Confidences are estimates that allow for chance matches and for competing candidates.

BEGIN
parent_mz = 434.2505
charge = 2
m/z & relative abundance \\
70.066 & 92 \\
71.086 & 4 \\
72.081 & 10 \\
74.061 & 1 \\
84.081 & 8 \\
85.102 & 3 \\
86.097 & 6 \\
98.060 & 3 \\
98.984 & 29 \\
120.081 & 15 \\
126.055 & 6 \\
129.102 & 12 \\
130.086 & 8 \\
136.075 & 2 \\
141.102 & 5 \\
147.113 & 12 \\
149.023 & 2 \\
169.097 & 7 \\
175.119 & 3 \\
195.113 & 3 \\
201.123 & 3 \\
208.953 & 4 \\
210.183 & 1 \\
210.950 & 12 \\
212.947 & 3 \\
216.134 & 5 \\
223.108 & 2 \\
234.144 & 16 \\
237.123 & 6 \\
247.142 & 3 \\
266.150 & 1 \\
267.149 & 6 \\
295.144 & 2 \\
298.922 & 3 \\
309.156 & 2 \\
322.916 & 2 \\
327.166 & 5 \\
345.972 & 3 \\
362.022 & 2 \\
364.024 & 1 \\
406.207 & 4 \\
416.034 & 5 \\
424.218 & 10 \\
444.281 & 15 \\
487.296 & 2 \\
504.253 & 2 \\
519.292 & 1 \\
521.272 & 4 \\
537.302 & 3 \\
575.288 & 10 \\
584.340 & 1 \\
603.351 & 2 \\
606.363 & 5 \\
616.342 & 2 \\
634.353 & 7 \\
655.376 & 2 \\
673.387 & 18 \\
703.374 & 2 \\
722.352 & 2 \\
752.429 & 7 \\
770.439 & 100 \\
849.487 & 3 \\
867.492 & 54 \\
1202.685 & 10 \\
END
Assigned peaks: y1 +K (147.113) | y2 +S (234.144) | y4 +PL (444.281) | y7 +AGT (673.387) | y8 +P (770.439) | b2 +PP (195.113) | b3 +A (266.150) | b5 +GT (424.218) | b6 +P (521.272) | b7 +L (634.353) | y1-H2O (129.102) | y1-NH3 (130.086) | y2-H2O (216.134) | y6-H2O (584.340) | y7-H2O (655.376) | y8-H2O (752.429) | b5-H2O (406.207) | b7-H2O (616.342) | b8-H2O (703.374) | a7 (606.363) | prec (867.492) | int. PA-CO (141.102) | int. PA (169.097) | int. LS (201.123) | int. PAGT (327.166) | int. PAGTPL (537.302) | immonium P (70.066) | immonium T (74.061) | immonium K-NH3 (84.081) | immonium L/I (86.097)
Rank 1: PPAGTPLSK
Confidence in the match: 0.99
Modifications: none; Formula: C39H66N10O12; Explained intensity: 72%; Bond coverage: 7 of 8; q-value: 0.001; Taxon: Nitrososphaera viennensis; Peptide ends: one end was not made by the enzyme; Residues whose order the peaks leave open: G4-T5

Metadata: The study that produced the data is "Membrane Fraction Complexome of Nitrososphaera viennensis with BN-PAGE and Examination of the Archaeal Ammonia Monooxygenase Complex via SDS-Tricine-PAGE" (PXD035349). Sampled organism(s): Nitrososphaera viennensis EN76. Sample details: strain: EN76; material: membrane fraction; medium: freshwater medium with ammonium chloride and pyruvate; setting: continuous bioreactor culture; extract: n-dodecyl-beta-D-maltoside solubilised membrane proteins, gel bands. Proteins were digested with trypsin. Instrument for these spectra: Q Exactive HF. Where isotope peaks gave a fragment's charge, it was converted to its singly charged m/z.